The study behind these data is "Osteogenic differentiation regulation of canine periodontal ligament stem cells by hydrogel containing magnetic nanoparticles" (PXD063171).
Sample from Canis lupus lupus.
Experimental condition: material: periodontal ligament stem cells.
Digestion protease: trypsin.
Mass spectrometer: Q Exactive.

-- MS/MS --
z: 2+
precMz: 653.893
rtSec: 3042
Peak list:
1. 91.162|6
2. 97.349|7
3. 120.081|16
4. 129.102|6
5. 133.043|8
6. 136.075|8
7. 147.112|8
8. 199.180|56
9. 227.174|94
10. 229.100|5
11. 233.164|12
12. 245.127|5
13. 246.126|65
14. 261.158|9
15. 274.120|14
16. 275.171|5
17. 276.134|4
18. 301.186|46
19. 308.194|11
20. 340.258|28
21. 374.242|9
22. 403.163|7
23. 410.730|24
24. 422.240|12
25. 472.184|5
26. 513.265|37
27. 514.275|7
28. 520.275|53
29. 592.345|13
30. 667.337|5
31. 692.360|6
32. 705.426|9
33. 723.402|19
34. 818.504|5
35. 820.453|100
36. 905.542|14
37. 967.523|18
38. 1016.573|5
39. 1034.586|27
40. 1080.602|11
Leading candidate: IIIFPPIPDPGK (confident)
Chemical formula: C65H103N13O15
Theoretical neutral mass: 1305.7697 Da
Matched intensity: 70%
Bonds covered: 7 of 11
Precursor neutral mass: 1305.771 Da
Stretches of unproven order: P6-I7, P8-D9, P10-G11
Fragment assignments: 147.112 [y1]; 301.186 [y3]; 513.265 [y5]; 723.402 [y7]; 820.453 [y8]; 410.730 [y8(2+)]; 967.523 [y9]; 1080.602 [y10]; 227.174 [b2]; 340.258 [b3]; 129.102 [y1-H2O]; 199.180 [a2]; 233.164 [internal IF-CO]; 245.127 [internal FP]; 261.158 [internal IF]; 308.194 [internal PPI]; 374.242 [internal IIF]; 520.275 [internal PPIPD]; 120.081 [imm. F]
Likely also present: C[+57.0215]IESLIAVFQK [z=2] - 274.120 [b2]; 275.171 [y2]; 403.163 [b3]; 422.240 [y3]; 592.345 [y5]; 705.426 [y6]; 905.542 [y8]; 1034.586 [y9]